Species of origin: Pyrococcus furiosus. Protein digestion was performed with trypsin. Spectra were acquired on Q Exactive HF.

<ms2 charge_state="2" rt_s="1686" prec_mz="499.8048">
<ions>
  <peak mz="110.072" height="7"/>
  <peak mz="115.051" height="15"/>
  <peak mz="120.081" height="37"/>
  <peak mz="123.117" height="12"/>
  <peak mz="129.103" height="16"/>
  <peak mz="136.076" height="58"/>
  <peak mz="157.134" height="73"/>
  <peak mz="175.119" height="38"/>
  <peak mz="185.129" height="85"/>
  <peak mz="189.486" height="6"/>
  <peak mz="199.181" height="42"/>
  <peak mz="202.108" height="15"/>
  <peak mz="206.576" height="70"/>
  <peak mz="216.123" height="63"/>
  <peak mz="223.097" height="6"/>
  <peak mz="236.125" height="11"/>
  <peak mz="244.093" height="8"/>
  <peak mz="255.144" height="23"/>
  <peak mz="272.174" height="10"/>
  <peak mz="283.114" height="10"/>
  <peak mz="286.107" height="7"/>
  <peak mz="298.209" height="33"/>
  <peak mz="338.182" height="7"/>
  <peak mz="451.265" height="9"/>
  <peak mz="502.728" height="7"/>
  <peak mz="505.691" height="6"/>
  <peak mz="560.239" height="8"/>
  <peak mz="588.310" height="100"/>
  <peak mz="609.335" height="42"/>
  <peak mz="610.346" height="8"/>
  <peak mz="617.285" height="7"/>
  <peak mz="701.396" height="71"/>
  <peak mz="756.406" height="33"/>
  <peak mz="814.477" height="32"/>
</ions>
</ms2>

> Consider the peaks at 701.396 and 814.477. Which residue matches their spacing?
The difference is 113.081, which corresponds to leucine or isoleucine (L/I), residue mass 113.084.

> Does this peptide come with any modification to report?
No, none to report.

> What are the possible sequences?
ALLISQTPR
Estimated confidence: 99%

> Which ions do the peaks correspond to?
m/z 175.119: y1
m/z 272.174: y2
m/z 588.310: y5
m/z 701.396: y6
m/z 814.477: y7
m/z 185.129: b2
m/z 298.209: b3
m/z 255.144: y2-NH3
m/z 157.134: a2